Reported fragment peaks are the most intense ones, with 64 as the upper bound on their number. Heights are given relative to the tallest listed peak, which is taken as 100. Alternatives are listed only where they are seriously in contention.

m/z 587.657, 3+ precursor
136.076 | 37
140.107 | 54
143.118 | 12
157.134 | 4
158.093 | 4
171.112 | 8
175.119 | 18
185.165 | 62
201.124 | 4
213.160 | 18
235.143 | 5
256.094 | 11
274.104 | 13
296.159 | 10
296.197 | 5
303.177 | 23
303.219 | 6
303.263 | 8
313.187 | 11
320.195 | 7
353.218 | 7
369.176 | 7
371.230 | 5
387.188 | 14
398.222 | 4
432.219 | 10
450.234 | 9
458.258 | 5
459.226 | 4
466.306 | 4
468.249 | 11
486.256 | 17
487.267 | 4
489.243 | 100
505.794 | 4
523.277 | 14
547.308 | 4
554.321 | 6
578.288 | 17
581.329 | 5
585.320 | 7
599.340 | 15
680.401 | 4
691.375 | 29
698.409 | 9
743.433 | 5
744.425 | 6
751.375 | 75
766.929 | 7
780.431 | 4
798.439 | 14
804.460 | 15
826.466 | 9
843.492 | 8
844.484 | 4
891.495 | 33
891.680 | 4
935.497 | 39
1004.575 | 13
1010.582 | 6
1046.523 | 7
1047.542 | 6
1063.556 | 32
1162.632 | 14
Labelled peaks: y1 +R 175.119; y3 +GA 303.177; y4 +E 432.219; y5 +G 489.243; y7 +YV 751.375; y8 +K[Propionyl] 935.497; y8++ 468.249; y9 +Q 1063.556; y10 +V 1162.632; b2 +VI 213.160; b5 +GSE 486.256; b6 +L 599.340; b7 +V 698.409; b8 +Q 826.466; b9 +K[Propionyl] 1010.582; b9++ 505.794; y1-NH3 158.093; y9-NH3 1046.523; y9-H2O++ 523.277; b6-H2O 581.329; b7-H2O 680.401; a2 185.165; a5 458.258; internal IG-CO 143.118; internal IG 171.112; internal GSE-H2O 256.094; internal GSE 274.104; internal QK[Propionyl] 313.187; internal IGSE 387.188; Y immonium 136.076
Candidate sequences:
1. VIGSELVQK[Propionyl]YVGEGAR, 90%
Modifications: propionylation on K9
Formula: C78H129N21O25
Calculated monoisotopic mass: 1759.9468 Da
Share of listed intensity explained: 65%
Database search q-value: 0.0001
Source protein: 26S proteasome regulatory subunit 7 (PSMC2, P35998)
Residues: 240-255
Neutral mass: 1759.949 Da

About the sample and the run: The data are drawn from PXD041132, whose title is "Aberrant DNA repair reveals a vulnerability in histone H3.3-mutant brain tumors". The specimen is from Homo sapiens. The sample: strain: U2OS; material: cells (histone gel bands from total extract). Peptides were produced with trypsin as the protease. Instrument = Q Exactive HF; fragmentation = HCD.